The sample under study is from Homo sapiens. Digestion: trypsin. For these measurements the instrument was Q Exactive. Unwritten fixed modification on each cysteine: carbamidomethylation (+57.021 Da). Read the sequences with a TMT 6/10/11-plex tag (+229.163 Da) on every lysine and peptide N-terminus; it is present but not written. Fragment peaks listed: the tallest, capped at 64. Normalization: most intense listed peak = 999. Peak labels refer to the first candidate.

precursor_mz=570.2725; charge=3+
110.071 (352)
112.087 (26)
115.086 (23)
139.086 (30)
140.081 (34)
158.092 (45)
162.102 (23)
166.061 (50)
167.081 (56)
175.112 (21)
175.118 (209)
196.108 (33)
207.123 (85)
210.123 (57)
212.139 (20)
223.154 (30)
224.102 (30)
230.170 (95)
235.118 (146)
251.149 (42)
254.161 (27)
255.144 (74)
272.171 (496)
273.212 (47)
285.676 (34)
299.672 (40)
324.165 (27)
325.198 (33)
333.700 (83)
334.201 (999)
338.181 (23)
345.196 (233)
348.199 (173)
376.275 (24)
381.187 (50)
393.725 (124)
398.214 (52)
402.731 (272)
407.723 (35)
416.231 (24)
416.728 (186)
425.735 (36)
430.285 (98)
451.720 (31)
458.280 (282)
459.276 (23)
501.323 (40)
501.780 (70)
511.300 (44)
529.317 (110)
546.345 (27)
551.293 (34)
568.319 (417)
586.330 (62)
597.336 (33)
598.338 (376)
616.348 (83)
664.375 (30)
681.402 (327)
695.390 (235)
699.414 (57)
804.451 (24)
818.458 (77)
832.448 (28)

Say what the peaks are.
immonium H (110.071), immonium R-NH3 (112.087), y1-NH3 (158.092), y1 (175.118), internal-PH-CO (207.123), internal-HL-CO (223.154), intact tag (230.170), internal-PH (235.118), internal-HL (251.149), y2-H2O (254.161), y2-NH3 (255.144), y2 (272.171), b1 (345.196), y7-H2O^2 (381.187), y4-H3PO4 (398.214), b6-H3PO4^2 (416.728), a2 (430.285), b2 (458.280), a3 (501.323), b8-H3PO4^2 (501.780), b3 (529.317), y6-H3PO4 (568.319), b4-H3PO4 (598.338), y7-H3PO4 (681.402), b5-H3PO4 (695.390), y8-H3PO4 (818.458), b6-H3PO4 (832.448)

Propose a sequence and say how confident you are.
1) DLAS[+79.9663]PHLGLGS[+79.9663]PR (0.99)